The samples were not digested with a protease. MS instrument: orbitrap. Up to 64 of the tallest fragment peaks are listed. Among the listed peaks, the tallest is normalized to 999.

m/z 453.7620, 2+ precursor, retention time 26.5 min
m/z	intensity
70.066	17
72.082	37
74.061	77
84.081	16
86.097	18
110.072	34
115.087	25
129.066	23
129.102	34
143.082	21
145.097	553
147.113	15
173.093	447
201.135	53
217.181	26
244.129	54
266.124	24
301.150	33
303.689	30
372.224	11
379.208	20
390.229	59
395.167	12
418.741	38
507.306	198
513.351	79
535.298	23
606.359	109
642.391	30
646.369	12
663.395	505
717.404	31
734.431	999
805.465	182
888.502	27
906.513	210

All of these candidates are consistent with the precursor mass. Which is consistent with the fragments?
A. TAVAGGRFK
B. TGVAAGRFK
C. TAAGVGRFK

C fits best. b and y ions matched: 5 for A, 3 for B and 9 for C.

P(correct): 99%
Peak labels: immonium V = 72.082, a1 = 74.061, immonium K-17 = 84.081, internal AA-28 = 115.087, internal AG = 129.066, y1-18 = 129.102, internal AA = 143.082, a2 = 145.097, y1 = 147.113, b2 = 173.093, b3 = 244.129, b4 = 301.150, y5^2 = 303.689, y4 = 507.306, y6-17 = 646.369, y6 = 663.395, y7-17 = 717.404, y7 = 734.431, y8 = 805.465, p = 906.513